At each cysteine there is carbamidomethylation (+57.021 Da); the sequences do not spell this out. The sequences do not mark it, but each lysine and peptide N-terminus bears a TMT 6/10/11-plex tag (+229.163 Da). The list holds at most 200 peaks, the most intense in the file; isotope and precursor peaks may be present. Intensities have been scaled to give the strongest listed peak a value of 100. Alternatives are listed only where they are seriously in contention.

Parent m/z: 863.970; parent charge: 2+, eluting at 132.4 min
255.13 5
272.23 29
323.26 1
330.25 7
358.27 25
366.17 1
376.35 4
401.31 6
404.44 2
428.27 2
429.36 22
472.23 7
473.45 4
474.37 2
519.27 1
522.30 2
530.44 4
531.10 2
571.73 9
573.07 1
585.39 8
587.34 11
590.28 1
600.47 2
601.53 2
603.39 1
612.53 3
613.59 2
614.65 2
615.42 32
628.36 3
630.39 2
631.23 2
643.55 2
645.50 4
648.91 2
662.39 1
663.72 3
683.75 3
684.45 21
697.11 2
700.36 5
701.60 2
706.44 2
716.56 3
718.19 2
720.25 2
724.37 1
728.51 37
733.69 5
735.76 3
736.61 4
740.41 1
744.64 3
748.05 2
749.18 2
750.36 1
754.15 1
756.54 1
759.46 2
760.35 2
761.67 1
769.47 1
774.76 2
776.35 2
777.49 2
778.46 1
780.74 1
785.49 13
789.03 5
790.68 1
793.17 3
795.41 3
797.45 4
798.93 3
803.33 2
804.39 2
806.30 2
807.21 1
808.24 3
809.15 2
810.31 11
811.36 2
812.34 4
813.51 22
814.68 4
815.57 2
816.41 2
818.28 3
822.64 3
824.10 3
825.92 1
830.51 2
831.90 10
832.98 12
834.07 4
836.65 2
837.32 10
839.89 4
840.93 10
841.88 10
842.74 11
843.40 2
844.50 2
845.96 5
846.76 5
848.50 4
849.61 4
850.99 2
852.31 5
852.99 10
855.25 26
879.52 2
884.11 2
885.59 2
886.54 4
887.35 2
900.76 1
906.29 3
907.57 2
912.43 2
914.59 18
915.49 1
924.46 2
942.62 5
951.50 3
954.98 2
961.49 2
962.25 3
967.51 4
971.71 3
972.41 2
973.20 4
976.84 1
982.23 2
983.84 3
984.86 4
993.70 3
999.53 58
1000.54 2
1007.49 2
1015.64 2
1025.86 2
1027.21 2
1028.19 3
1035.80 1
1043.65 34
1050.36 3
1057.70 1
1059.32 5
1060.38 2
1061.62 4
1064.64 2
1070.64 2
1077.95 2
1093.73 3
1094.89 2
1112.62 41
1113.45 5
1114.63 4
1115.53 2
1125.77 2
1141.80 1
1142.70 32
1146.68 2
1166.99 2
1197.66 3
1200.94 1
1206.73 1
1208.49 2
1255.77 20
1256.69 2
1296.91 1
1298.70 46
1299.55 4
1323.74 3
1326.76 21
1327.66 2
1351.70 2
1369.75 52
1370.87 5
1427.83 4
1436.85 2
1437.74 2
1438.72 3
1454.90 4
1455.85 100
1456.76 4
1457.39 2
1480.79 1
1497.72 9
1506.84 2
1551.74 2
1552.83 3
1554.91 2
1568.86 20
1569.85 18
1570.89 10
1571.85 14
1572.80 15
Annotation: y2+ (272.23); y4+ (472.23); y5+ (585.39); y6+ (684.45); y7+ (813.51); y8+ (942.62); y9+ (999.53); y10+ (1112.62); y11+ (1298.70); y12+ (1369.75); b1+ (358.27); b2+ (429.36); b3+ (615.42); b4+ (728.51); b5+ (785.49); b6+ (914.59); b7+ (1043.65); b8+ (1142.70); b9+ (1255.77); b10+ (1326.76); b11+ (1455.85); b12+ (1552.83); y7-H2O+ (795.41); y12-H2O+ (1351.70); b11-NH3+ (1438.72); a1+ (330.25); a3+ (587.34); a6+ (886.54); a7+ (1015.64); a11+ (1427.83); p-H2O++ (855.25); y7+ isotope (814.68); b6+ isotope (915.49); y9+ isotope (1000.54); y10+ isotope (1113.45); b9+ isotope (1256.69); y11+ isotope (1299.55); b10+ isotope (1327.66); y12+ isotope (1370.87); b11+ isotope (1456.76)
Hits:
  QAWLGEEVLAEPR - 99%
Matched intensity: 58%
Bonds covered: 12 of 12
Taxon: Homo sapiens
Measured neutral mass: 1725.925 Da
Residues the ladder does not order: none

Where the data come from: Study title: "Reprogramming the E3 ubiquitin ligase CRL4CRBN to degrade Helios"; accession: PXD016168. The sample is from Homo sapiens. Sample details: run type: fraction series; strain: Jurkat; material: cells; health: T-cell acute lymphoblastic leukemia cell line; time: 4 hours; tmt channels: vehicle (DMSO) x3, ALV1 1 µM, ALV2 1 µM; fraction: 11. The sample was digested using trypsin. The measurements used Orbitrap Fusion Lumos as the mass spectrometer and CID for fragmentation. Expect fragment mass errors of up to 0.5 m/z.